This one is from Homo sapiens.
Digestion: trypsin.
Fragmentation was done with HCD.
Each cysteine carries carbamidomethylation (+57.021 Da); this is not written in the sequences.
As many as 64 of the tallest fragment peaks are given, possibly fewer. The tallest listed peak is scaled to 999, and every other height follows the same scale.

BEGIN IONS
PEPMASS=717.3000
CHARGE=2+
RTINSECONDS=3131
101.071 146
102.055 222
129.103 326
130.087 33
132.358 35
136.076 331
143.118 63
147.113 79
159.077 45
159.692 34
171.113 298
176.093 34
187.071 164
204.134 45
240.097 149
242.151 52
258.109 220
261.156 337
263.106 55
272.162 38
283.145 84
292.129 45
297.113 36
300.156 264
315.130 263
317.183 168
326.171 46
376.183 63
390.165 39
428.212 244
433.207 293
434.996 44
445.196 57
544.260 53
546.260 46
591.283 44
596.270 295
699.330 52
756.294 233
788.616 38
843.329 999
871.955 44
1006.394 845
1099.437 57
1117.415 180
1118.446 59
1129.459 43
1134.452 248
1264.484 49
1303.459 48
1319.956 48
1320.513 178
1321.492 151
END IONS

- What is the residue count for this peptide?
  Length: 13 residues.

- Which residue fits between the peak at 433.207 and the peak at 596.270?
  The separation is 163.063, consistent with tyrosine (Y) at residue mass 163.063.

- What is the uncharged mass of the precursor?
  1432.585 Da. Working: subtract the proton mass 1.00728 from the m/z, then multiply by 2.

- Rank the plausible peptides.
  {"LGEQYSCYGDGGK": "90%"}

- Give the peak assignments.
  147.113: y1
204.134: y2
261.156: y3
376.183: y4
433.207: y5
596.270: y6
756.294: y7
843.329: y8
1006.394: y9
1134.452: y10
1320.513: y12
171.113: b2
300.156: b3
428.212: b4
591.283: b5
129.103: y1-18
130.087: y1-17
1117.415: y10-17
143.118: a2
272.162: a3
159.077: GE-28 internal
187.071: GE internal
240.097: EQ-18 internal
258.109: EQ internal
292.129: QY internal
315.130: GEQ internal
101.071: Imm-Q
102.055: Imm-E
136.076: Imm-Y

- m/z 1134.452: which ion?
  That peak, m/z 1134.452, is y10: the last 10 residues (QYSCYGDGGK), charge 1+.